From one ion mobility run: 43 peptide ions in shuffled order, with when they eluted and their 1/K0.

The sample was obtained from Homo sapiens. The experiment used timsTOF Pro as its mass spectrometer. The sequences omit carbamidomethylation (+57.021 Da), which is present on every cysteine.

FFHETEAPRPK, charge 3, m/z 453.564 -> 1/K0 0.779, RT 24.6 min
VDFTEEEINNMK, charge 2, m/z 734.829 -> 1/K0 1.013, RT 53.1 min
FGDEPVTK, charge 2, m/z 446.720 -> 1/K0 0.778, RT 24.4 min
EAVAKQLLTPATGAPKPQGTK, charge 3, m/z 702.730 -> 1/K0 0.972, RT 57.1 min
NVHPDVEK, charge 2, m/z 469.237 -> 1/K0 0.850, RT 4.2 min
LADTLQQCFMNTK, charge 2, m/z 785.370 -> 1/K0 1.040, RT 56.5 min
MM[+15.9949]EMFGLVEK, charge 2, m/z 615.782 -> 1/K0 0.929, RT 60.2 min
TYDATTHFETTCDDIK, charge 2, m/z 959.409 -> 1/K0 1.149, RT 41.0 min
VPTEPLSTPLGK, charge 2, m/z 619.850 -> 1/K0 0.935, RT 49.1 min
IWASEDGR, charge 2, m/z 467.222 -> 1/K0 0.805, RT 25.7 min
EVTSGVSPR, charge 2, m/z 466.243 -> 1/K0 0.810, RT 25.7 min
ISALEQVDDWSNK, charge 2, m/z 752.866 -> 1/K0 1.005, RT 58.2 min
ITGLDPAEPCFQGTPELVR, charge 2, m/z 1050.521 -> 1/K0 1.180, RT 72.2 min
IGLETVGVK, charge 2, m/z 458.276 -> 1/K0 0.805, RT 45.3 min
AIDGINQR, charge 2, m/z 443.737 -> 1/K0 0.797, RT 22.1 min
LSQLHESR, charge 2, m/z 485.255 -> 1/K0 0.835, RT 7.5 min
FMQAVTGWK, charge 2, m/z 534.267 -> 1/K0 0.837, RT 50.4 min
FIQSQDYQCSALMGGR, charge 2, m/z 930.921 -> 1/K0 1.105, RT 52.5 min
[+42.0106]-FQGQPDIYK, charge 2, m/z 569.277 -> 1/K0 0.930, RT 41.2 min
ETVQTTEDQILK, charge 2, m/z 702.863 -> 1/K0 0.997, RT 43.2 min
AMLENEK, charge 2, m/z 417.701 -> 1/K0 0.768, RT 14.9 min
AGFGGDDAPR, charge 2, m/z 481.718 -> 1/K0 0.846, RT 23.1 min
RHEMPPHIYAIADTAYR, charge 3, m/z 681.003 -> 1/K0 0.888, RT 42.2 min
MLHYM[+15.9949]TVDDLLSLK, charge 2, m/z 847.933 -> 1/K0 1.111, RT 79.7 min
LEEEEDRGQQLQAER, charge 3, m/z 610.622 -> 1/K0 0.828, RT 26.5 min
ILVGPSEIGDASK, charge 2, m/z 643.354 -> 1/K0 0.942, RT 49.0 min
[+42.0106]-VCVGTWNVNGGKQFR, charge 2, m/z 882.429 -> 1/K0 1.068, RT 48.3 min
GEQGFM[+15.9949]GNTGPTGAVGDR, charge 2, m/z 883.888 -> 1/K0 1.063, RT 34.7 min
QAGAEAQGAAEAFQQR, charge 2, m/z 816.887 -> 1/K0 1.023, RT 36.3 min
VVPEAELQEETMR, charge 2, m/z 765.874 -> 1/K0 1.025, RT 47.8 min
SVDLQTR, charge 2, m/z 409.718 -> 1/K0 0.769, RT 20.5 min
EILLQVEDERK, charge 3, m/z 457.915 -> 1/K0 0.783, RT 42.0 min
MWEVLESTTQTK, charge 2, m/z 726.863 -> 1/K0 1.030, RT 58.1 min
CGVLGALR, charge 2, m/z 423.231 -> 1/K0 0.791, RT 41.2 min
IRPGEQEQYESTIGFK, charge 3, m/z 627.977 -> 1/K0 0.830, RT 44.0 min
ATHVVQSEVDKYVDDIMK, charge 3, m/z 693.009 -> 1/K0 0.887, RT 61.5 min
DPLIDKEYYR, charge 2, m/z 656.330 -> 1/K0 0.978, RT 40.6 min
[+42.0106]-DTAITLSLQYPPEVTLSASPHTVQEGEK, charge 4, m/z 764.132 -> 1/K0 1.024, RT 66.1 min
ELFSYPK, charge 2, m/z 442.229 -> 1/K0 0.782, RT 46.5 min
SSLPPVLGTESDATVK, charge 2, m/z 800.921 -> 1/K0 1.015, RT 55.5 min
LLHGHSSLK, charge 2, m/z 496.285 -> 1/K0 0.855, RT 2.2 min
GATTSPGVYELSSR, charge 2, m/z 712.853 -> 1/K0 0.992, RT 40.2 min
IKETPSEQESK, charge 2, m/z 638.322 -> 1/K0 0.914, RT 4.6 min